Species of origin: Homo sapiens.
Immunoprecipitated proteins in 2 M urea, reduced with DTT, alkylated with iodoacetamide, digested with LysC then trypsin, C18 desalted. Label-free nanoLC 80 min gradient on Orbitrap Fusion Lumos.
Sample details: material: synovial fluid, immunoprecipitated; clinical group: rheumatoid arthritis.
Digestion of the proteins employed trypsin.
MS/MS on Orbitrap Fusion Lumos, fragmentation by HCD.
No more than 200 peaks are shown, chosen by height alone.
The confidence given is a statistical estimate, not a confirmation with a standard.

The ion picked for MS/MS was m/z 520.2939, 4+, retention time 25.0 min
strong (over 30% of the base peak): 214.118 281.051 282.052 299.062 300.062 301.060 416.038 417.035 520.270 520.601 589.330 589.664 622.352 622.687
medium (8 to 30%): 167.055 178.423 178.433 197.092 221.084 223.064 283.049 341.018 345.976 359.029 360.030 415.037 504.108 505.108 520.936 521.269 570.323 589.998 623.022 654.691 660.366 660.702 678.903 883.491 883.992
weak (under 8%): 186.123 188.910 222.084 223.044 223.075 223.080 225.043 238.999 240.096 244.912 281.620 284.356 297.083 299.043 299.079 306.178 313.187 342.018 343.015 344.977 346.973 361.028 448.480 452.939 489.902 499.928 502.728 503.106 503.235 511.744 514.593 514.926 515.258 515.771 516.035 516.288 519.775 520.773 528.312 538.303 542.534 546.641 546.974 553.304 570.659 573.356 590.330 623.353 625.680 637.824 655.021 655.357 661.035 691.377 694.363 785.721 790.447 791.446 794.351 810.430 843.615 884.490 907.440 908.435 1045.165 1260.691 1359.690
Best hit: VNVGAGSHPNKVKVYGPGVAK (confidence 99%)
Formula: C93H152N28O26
Calculated mass: 2077.1433 Da
Error: +1.6 ppm
Explained intensity: 28%
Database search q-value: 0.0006
Protein: Filamin-A (FLNA, P21333)
Species: Homo sapiens
Precursor neutral mass: 2077.146 Da
Assigned peaks: {"589.664": "y18+++ M+1", "622.687": "y19+++ M+1", "589.330": "y18+++", "214.118": "b2+", "622.352": "y19+++", "589.998": "y18+++ M+2", "623.022": "y19+++ M+2", "660.702": "y20+++ M+1", "883.992": "y18++ M+1", "883.491": "y18++", "570.323": "y17+++", "660.366": "y20+++", "678.903": "y13++", "197.092": "b2-NH3+", "691.377": "y7+", "186.123": "a2+", "623.353": "y19+++ M+3", "884.490": "y18++ M+2", "546.974": "y16+++ M+1", "452.939": "y13+++", "661.035": "y20+++ M+2", "528.312": "y6+", "570.659": "y17+++ M+1", "516.288": "p-NH3++++ M+1", "546.641": "y16+++", "590.330": "y18+++ M+3", "573.356": "y11++", "790.447": "y8+", "516.035": "p-NH3++++", "313.187": "b3+"}